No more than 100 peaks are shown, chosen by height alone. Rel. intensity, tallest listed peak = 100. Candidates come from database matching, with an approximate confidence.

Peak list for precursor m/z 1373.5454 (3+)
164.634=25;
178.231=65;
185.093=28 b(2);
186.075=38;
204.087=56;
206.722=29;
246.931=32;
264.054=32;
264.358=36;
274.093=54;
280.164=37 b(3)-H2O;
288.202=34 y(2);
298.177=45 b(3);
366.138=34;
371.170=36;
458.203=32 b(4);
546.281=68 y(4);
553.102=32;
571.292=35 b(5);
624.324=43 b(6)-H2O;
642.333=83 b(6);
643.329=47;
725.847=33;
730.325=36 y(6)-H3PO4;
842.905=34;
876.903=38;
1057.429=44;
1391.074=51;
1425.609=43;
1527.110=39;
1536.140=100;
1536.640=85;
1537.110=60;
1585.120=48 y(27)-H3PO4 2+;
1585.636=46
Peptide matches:
  SPLC[Carbamidomethyl]LALPGHPGALEGRPEEDEDT[Phospho]EDS[Phospho]EES[Phospho]DEELR [65%]
Measured neutral mass: 4117.614 Da

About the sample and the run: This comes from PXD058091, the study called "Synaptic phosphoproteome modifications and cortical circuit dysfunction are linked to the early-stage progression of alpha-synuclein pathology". The sample comes from Mus musculus. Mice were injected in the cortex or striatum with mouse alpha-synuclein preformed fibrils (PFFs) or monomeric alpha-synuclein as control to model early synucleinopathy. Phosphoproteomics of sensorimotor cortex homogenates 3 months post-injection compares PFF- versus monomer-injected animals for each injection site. The digest was prepared with trypsin. MS instrument: Orbitrap Fusion Lumos | fragmentation: HCD.